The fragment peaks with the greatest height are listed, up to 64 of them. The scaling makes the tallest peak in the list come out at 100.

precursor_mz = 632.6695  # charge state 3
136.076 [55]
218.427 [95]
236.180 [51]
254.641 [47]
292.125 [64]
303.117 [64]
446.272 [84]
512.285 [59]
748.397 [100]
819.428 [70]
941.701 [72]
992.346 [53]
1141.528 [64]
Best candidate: LRNQYLSTTASSQGLTR (confidence 90%)
Calculated mass: 1894.9861 Da
Matched intensity: 42%
Cleavages seen: 4 of 16
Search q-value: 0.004
Organism: Aspergillus fumigatus
Neutral mass: 1894.987 Da
Order taken from the database: L1-Q4, Y5-T9, S11-Q13, G14-R17
What each peak is: {"immonium Y": 136.08, "y4": 446.27, "b4": 512.29, "y7": 748.40, "y8": 819.43}

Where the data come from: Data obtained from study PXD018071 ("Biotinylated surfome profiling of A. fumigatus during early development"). The sample was taken from Aspergillus fumigatus CEA10. Sample conditions: strain: CEA10; extract: SDS buffer extract. Enzyme used for proteolysis: trypsin. These spectra were measured on Q Exactive HF.